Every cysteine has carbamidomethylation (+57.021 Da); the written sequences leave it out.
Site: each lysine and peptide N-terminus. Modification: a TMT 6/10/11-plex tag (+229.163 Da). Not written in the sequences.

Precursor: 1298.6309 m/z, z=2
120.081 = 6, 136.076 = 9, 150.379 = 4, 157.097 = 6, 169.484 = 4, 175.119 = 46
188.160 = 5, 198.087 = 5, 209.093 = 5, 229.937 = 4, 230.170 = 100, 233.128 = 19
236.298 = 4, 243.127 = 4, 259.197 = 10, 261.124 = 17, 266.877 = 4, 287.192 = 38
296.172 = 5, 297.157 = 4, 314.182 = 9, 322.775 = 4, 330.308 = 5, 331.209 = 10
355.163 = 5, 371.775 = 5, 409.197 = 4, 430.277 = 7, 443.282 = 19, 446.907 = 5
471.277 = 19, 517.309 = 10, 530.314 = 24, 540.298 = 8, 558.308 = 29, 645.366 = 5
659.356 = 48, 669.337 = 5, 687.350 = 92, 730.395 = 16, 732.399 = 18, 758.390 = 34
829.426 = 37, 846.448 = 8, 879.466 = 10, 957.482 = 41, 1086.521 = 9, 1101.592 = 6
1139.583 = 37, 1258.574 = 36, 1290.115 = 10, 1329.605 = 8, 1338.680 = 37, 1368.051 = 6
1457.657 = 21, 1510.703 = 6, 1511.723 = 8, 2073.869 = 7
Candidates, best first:
1. GPSSEAAQEGDAQPYFSQSVGVR - 0.99
Mods: only the fixed ones
Molecular formula: C108[13C]4H171N30[15N]O40
Precursor error: +2.6 ppm
Backbone bonds with an ion: 18 of 22
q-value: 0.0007
From protein: Protein transport protein Sec16A (Sec16a, E9QAT4)
Protein's organism: Mus musculus
Observed mass: 2595.247 Da
Order taken from the database: P2-S3, G10-D11, P14-Y15, G21-V22
Fragment ions: imm. F = 120.081 | imm. Y = 136.076 | internal VG = 157.097 | y(1) = 175.119 | intact tag = 230.170 | internal PY-CO = 233.128 | a(1) = 259.197 | internal PY = 261.124 | b(1) = 287.192 | internal AQP = 297.157 | y(3)-NH3 = 314.182 | y(3) = 331.209 | y(4) = 430.277 | a(3) = 443.282 | b(3) = 471.277 | y(5) = 517.309 | a(4) = 530.314 | b(4)-H2O = 540.298 | b(4) = 558.308 | y(6) = 645.366 | a(5) = 659.356 | b(5)-H2O = 669.337 | b(5) = 687.350 | a(6) = 730.395 | y(7) = 732.399 | b(6) = 758.390 | b(7) = 829.426 | y(8) = 879.466 | b(8) = 957.482 | b(9) = 1086.521 | y(10) = 1139.583 | b(11) = 1258.574 | parent-NH3^2+ = 1290.115 | b(12) = 1329.605 | y(12) = 1338.680 | b(13) = 1457.657

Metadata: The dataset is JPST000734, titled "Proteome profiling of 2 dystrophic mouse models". The biological material was derived from Mus musculus. The proteins underwent trypsin digestion. Acquisition: HCD on Q Exactive.